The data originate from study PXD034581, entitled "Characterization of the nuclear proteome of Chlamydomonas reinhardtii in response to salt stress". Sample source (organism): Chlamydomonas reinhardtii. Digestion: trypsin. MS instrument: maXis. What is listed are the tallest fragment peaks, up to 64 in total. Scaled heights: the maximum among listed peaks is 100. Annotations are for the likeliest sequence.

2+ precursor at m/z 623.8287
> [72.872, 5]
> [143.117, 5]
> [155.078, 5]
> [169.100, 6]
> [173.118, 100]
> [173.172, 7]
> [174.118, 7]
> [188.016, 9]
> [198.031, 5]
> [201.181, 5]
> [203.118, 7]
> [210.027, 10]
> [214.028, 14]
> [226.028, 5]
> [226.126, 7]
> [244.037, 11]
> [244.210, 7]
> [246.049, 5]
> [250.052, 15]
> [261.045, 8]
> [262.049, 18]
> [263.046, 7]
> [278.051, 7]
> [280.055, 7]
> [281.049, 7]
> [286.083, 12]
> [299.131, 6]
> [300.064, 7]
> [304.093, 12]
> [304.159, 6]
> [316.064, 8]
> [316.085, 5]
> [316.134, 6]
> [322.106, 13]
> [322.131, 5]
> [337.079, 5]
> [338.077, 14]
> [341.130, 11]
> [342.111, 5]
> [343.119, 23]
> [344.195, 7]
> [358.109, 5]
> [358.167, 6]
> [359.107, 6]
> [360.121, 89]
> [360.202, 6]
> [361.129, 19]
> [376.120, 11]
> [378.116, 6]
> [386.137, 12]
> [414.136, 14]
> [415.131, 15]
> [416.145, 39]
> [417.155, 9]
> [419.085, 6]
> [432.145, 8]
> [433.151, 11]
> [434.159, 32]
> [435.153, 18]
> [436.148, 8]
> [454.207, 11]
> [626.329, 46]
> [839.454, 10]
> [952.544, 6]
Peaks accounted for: 839.454 y7; 952.544 y8 +L; 344.195 b3-CH4SO
Call: M[Oxidation]FLYSLTLSR [0.60]